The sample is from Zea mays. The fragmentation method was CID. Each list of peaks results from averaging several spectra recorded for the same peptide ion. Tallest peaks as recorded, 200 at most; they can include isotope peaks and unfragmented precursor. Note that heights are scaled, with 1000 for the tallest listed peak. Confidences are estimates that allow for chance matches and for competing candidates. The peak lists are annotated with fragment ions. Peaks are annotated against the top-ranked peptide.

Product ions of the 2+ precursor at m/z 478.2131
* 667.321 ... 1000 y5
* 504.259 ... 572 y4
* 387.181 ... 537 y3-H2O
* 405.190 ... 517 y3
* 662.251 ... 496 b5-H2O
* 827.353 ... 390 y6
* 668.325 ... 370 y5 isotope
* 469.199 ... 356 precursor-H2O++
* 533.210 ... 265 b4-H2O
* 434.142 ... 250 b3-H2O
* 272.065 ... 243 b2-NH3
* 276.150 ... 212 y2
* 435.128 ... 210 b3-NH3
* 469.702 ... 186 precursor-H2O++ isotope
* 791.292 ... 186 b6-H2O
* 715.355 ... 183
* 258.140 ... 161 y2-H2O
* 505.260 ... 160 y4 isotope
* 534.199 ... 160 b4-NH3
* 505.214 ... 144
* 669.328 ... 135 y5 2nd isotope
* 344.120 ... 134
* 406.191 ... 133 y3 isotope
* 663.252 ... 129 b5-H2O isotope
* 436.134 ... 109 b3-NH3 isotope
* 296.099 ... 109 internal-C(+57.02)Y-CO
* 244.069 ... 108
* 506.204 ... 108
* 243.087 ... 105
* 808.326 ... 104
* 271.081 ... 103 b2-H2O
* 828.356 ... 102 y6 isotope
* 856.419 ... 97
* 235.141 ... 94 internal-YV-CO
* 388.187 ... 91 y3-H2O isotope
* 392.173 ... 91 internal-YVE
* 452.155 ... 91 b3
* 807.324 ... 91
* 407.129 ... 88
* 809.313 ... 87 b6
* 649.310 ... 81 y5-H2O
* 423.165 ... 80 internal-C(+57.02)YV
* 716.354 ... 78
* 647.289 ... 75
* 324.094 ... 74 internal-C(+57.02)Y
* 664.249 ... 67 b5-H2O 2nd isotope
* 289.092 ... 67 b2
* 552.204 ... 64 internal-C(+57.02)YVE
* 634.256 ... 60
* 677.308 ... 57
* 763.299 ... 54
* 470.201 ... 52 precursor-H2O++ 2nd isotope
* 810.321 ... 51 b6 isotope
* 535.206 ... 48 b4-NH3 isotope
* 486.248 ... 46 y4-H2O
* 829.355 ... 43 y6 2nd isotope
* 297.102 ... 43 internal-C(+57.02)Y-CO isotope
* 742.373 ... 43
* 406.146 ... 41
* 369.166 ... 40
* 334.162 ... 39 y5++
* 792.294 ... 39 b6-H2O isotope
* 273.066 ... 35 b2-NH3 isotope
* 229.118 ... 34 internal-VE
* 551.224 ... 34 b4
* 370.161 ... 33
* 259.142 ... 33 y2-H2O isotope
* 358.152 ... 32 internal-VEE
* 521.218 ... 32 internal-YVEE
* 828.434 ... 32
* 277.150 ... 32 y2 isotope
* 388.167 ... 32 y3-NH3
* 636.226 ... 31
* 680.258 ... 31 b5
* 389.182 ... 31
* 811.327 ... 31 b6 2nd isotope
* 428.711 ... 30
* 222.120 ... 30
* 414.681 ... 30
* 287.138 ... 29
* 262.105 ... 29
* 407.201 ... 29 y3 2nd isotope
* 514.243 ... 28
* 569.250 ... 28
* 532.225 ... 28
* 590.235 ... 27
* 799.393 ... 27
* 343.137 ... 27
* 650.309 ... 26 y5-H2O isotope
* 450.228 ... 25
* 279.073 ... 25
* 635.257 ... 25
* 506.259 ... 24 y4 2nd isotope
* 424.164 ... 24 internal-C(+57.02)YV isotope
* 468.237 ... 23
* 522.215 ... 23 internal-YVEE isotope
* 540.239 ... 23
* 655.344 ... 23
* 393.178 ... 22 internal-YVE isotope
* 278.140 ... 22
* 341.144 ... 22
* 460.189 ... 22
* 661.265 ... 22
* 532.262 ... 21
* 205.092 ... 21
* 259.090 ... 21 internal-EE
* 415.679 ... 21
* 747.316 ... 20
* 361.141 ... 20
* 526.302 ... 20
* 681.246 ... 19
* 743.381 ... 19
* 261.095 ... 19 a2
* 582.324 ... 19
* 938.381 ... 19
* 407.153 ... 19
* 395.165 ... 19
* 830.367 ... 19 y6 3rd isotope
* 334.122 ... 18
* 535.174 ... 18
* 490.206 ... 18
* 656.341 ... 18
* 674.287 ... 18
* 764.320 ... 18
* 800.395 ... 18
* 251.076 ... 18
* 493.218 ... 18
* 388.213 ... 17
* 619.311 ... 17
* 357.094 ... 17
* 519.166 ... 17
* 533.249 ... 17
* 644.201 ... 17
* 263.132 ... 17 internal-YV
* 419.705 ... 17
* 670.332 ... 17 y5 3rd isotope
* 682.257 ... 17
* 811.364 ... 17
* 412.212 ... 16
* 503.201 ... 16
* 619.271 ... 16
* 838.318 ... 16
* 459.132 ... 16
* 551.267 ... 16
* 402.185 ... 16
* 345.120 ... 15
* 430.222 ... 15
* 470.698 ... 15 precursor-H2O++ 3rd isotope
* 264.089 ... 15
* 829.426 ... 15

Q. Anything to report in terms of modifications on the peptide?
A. Yes - carbamidomethylation on C2.

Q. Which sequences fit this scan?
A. QC(+57.02)YVEEK [99%]

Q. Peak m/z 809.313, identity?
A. That's b6 at m/z 809.313, in other words the first 6 residues (QCYVEE), charge 1+.

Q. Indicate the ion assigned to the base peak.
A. The ion y5 gives the peak at m/z 667.321; it corresponds to the last 5 residues (YVEEK), charge 1+.